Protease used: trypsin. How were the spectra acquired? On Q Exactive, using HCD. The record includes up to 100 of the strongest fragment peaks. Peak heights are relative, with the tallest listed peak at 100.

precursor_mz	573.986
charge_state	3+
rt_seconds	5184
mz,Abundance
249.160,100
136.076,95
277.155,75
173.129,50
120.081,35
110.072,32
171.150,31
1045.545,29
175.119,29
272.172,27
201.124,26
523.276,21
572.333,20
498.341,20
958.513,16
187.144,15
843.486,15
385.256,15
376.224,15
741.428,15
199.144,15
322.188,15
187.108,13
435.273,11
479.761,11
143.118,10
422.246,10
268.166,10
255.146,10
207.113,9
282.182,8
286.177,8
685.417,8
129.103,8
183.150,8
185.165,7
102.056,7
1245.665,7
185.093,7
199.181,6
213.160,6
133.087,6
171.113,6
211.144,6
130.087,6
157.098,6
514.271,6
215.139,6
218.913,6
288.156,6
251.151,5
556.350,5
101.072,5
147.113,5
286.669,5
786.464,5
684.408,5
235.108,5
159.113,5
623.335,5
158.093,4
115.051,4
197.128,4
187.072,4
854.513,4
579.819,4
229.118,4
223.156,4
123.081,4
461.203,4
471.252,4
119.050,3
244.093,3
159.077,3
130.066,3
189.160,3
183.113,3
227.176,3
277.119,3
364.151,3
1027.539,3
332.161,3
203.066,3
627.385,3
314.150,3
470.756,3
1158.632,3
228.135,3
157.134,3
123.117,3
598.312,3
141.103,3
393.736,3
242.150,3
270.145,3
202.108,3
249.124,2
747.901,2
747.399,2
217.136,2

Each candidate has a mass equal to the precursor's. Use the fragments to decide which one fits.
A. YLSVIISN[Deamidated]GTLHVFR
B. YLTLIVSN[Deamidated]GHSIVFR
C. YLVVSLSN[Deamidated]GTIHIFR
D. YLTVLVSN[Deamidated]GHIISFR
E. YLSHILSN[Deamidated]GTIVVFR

Candidate C. Matches among the b and y ions: 3 for A, 3 for B, 20 for C, 3 for D and 3 for E.

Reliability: almost certain
Peak labels: Imm-H (110.072); Imm-F (120.081); Imm-Y (136.076); y1-NH3 (158.093); int GT (159.077); int VS-CO (159.113); int VV-CO (171.150); int SL-CO (173.129); y1 (175.119); int SL-H2O (183.113); int LV-CO (185.165); int VS (187.108); int TI-CO (187.144); int TI-H2O (197.128); int VV (199.144); int SL (201.124); int SN[Deamidated] (203.066); int LV (213.160); int TI (215.139); int IH-CO (223.156); a2 (249.160); int IH (251.151); int VVS-H2O (268.166); int SLS-H2O (270.145); b2 (277.155); int VVS (286.177); y4²⁺ (286.669); int SLS (288.156); y2 (322.188); b3 (376.224); y6²⁺ (393.736); y7²⁺ (422.246); y3 (435.273); y8-H2O²⁺ (470.756); y8-NH3²⁺ (471.252); y8²⁺ (479.761); y9-H2O²⁺ (514.271); y9²⁺ (523.276); y4 (572.333); y10²⁺ (579.819); y11²⁺ (623.335); y5 (685.417); y6 (786.464); y7 (843.486); y8 (958.513); y9-H2O (1027.539); y9 (1045.545); y10 (1158.632); y11 (1245.665)